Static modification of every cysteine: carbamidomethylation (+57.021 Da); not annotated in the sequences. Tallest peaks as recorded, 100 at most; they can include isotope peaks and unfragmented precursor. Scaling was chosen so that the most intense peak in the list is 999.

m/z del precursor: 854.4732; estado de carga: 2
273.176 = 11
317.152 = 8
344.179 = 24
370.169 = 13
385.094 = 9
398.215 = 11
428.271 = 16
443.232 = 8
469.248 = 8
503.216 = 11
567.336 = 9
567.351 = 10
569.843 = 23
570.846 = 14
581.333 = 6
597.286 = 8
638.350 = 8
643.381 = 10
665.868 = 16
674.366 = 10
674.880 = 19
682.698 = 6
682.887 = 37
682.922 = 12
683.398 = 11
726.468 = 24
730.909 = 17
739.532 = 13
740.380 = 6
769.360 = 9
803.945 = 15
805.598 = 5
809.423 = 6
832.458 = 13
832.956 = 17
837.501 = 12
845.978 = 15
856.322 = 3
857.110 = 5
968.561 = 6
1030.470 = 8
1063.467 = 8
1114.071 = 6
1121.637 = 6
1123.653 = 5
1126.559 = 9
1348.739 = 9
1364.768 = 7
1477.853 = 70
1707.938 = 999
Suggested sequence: TEIPEGLAEALGVRPR (fairly high)
PTMs: none
Chemical formula: C74H126N22O24
Calculated mass: 1706.9315 Da
Precursor mass error: +0.2 ppm
Intensity explained: 77%
Bond coverage: 6 of 15
From protein: Uncharacterized isomerase CC_3221 (CC_3221, Q9A3I3)
Protein positions: 124-139
Species: Caulobacter vibrioides
Observed mass: 1706.932 Da
Peak assignments: y3 = 428.271; y9 = 968.561; y11++ = 569.843; y13 = 1364.768; y13++ = 682.887; y14 = 1477.853; y15++ = 803.945; b3 = 344.179; b7 = 740.380; y5-NH3 = 567.336; y11-NH3 = 1121.637; y13-NH3++ = 674.366; y14-NH3++ = 730.909; prec = 1707.938

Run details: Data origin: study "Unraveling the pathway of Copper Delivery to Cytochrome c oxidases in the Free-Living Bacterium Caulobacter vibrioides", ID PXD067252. Biological source: Caulobacter vibrioides NA1000. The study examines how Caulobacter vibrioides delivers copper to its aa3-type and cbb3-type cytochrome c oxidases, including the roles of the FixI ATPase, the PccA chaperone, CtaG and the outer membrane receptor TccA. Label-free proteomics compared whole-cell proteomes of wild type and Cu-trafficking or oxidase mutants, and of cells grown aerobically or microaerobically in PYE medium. Experimental condition: strain: NA1000; material: whole cells. Enzymatic digestion was performed using trypsin. Measured on timsTOF Pro.